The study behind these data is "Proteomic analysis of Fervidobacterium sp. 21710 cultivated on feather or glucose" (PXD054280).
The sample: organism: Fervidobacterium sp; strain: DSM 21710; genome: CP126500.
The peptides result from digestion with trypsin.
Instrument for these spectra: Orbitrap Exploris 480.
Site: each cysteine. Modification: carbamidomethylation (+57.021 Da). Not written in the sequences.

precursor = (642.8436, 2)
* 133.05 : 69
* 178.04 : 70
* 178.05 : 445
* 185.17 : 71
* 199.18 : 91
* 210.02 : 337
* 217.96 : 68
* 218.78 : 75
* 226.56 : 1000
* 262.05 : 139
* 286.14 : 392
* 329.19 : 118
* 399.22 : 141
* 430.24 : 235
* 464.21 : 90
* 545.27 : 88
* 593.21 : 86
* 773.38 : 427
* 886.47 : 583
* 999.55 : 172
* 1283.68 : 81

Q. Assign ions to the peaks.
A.
329.19  y3
430.24  y4
545.27  y5
773.38  y7
886.47  y8
999.55  y9
286.14  b3
399.22  b4

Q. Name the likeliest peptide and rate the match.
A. ADVILEVDTPGR 99%